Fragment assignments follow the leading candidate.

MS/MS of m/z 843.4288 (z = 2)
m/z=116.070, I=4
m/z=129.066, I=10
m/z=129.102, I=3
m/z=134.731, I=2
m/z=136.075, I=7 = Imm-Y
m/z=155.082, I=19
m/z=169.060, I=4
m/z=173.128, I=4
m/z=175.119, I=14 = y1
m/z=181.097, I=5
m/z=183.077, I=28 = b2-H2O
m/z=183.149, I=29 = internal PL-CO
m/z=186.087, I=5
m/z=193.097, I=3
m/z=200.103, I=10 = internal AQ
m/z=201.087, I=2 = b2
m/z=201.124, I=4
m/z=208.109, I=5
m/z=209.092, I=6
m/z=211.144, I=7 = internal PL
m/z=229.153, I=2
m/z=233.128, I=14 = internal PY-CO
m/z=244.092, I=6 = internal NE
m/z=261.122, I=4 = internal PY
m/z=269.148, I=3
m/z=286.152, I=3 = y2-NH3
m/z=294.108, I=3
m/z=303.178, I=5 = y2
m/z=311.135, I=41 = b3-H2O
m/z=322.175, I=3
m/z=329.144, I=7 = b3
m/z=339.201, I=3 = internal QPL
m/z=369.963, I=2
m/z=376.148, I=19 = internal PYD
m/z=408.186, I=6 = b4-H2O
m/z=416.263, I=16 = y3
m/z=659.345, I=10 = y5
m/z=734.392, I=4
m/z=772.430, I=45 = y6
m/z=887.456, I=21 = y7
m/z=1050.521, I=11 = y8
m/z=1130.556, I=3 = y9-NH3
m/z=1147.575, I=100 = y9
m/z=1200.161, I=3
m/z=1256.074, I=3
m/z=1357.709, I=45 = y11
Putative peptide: EAQPLPYDLNELQR [99%]
Formula: C74H116N20O25; Calculated mass: 1684.8420 Da; Bonds covered: 10 of 13; Observed mass: 1684.843 Da; Order not fixed by the main ion series: E1-A2, P4-L5, N10-E11

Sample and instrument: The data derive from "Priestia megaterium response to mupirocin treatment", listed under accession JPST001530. The sample comes from Priestia megaterium NBRC 15308 = ATCC 14581. Recorded for this sample: strain: NBRC 15308 (ATCC 14581). Peptides were produced with trypsin as the protease. The experiment used Q Exactive as its mass spectrometer.